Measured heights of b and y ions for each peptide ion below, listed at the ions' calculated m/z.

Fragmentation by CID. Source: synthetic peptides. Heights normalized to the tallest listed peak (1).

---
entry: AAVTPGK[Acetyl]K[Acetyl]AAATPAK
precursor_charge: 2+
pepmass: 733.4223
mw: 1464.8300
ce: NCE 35
mz: [242.150,315.203,343.198,416.250,440.250,487.287,513.801,558.325,562.327,612.851,629.362,662.385,667.377,697.904,799.467,837.483,908.520,979.557,1026.594,1050.594,1123.647,1151.642,1224.695,1319.732]
intensity: [0.02,0.14,0.13,0.11,0.02,0.05,0.01,0.06,1.00,0.73,0.05,0.08,0.06,0.01,0.07,0.04,0.06,0.05,0.02,0.16,0.69,0.22,0.11,0.03]
ion: ["b3","y3","b4","y4","b5","y5","y10²⁺","y6","y11²⁺","y12²⁺","y7","y13²⁺","b7","y14²⁺","y8","b8","b9","b10","y10","b11","y11","b12","y12","b14"]

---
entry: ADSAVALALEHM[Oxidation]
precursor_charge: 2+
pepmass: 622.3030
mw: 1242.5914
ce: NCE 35
mz: [274.103,303.112,345.140,432.155,444.209,450.236,485.755,515.246,529.271,539.780,545.239,586.784,616.276,628.330,699.367,729.360,800.397,812.451,899.466,941.494,970.503,1057.535,1078.553]
intensity: [0.05,0.22,0.09,0.35,0.34,0.03,0.09,0.34,0.29,0.15,1.00,0.48,0.17,0.06,0.65,0.58,0.94,0.38,0.28,0.22,0.05,0.05,0.38]
ion: ["b3","y2","b4","y3","b5","y8²⁺","y9²⁺","b6","y10²⁺","b11²⁺","y4","y11²⁺","y5","b7","b8","y6","y7","b9","y8","b10","y9","y10","b11"]

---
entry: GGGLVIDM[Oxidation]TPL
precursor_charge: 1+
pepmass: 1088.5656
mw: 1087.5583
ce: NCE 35
mz: [384.224,477.238,497.308,592.265,612.335,705.349,759.371,804.417,860.418,957.471,974.523]
intensity: [0.01,0.06,0.04,0.05,0.06,0.12,0.14,0.05,1.00,0.05,0.04]
ion: ["b5","y4","b6","y5","b7","y6","b8","y7","b9","b10","y9"]

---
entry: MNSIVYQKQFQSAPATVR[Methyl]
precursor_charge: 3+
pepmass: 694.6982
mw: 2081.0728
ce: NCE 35
mz: [246.091,279.174,314.692,333.123,389.251,422.238,446.207,460.288,495.772,545.275,546.779,557.341,559.801,620.313,623.849,628.378,684.342,687.878,708.339,715.410,727.858,763.377,769.410,818.944,836.397,843.468,847.422,875.486,919.002,964.492,976.023,990.537,1092.551,1239.619,1525.747]
intensity: [0.06,0.06,0.09,0.04,0.02,0.03,0.05,0.02,0.05,0.12,0.04,1.00,0.04,0.10,0.14,0.13,0.18,0.06,0.04,0.29,0.07,0.41,0.76,0.88,0.04,0.12,0.01,0.09,0.36,0.03,0.06,0.03,0.04,0.03,0.02]
ion: ["b2","y5²⁺","y6²⁺","b3","y3","y8²⁺","b4","y4","y9²⁺","b5","b9²⁺","y5","y10²⁺","b10²⁺","y11²⁺","y6","b11²⁺","y12²⁺","b6","y7","b12²⁺","b13²⁺","y13²⁺","y14²⁺","b7","y8","b15²⁺","y15²⁺","y16²⁺","b8","y17²⁺","y9","b9","b10","b13"]

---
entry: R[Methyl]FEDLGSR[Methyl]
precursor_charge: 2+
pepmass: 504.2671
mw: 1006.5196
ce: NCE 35
mz: [189.135,318.192,333.188,419.209,446.272,447.235,561.299,562.262,675.346,690.342,732.367,819.400,837.410]
intensity: [0.07,0.01,0.01,0.02,1.00,0.21,0.09,0.98,0.03,0.06,0.06,0.10,0.12]
ion: ["y1","b2","y3","y7²⁺","y4","b3","y5","b4","b5","y6","b6","b7","y7"]

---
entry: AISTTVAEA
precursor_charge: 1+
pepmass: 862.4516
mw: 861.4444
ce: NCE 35
mz: [272.160,373.208,389.203,474.256,490.251,573.324,591.298,644.361,678.330,773.404,791.415]
intensity: [0.02,0.01,0.02,0.05,0.01,0.36,0.06,0.23,0.10,1.00,0.13]
ion: ["b3","b4","y4","b5","y5","b6","y6","b7","y7","b8","y8"]